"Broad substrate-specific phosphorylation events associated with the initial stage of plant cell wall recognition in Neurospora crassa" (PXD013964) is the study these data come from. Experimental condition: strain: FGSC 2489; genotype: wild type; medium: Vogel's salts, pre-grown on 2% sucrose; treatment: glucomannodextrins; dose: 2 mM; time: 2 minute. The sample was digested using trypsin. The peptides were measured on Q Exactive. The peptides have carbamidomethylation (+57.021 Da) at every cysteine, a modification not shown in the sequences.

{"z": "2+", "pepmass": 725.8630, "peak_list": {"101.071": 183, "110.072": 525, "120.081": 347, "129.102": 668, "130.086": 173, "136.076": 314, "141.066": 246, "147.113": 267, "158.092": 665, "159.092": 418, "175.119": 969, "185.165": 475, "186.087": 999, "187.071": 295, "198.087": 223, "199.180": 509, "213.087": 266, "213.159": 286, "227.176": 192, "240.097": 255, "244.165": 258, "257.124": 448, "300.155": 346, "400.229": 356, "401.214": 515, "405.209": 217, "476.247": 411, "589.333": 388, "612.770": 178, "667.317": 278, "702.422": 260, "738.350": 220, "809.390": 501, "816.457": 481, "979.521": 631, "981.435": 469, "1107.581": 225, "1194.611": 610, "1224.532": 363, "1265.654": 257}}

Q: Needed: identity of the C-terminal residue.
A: The residue is arginine (R).

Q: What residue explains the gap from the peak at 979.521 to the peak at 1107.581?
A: Spacing 128.060 -> glutamine (Q), residue mass 128.059.

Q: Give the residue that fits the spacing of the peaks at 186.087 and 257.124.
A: A residue mass of 71.037, that of alanine (A), matches the observed gap of 71.037.

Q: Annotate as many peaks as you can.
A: y1 175.119, y3 405.209, y4 476.247, y5 589.333, y7 816.457, y8 979.521, y9 1107.581, y10 1194.611, y11 1265.654, b2 186.087, b3 257.124, b3-17 240.097, a2 158.092, internal LL-28 199.180, internal LL 227.176, imm(Q) 101.071, imm(Y) 136.076

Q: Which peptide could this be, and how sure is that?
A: NAASQYNLLATER
Reliability: 0.90